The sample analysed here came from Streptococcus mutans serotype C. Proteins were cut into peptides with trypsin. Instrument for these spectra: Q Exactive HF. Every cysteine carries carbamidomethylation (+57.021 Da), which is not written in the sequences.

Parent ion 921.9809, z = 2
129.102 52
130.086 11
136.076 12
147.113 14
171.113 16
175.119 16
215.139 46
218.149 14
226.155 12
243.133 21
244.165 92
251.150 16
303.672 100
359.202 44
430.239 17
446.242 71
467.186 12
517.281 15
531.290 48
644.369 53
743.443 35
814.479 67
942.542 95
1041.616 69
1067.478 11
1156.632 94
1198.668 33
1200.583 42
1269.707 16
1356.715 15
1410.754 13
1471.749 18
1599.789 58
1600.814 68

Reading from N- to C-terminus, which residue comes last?
Arginine [R].

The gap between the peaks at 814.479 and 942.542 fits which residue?
The interval measures 128.063 and matches glutamine (Q), residue mass 128.059.

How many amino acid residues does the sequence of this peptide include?
Residue count: 17.

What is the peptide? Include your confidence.
1. LEEDSLDVQAVITAPSR, 90%

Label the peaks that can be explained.
171.11 = internal AV; 175.12 = y1; 215.14 = a2; 243.13 = b2; 359.20 = y3; 430.24 = y4; 531.29 = y5; 644.37 = y6; 743.44 = y7; 814.48 = y8; 942.54 = y9; 1041.62 = y10; 1156.63 = y11; 1269.71 = y12; 1471.75 = y14; 1600.81 = y15

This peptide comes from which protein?
DEAD-box ATP-dependent RNA helicase CshB (cshB, A0AAX1JZX5), residues 63 to 79.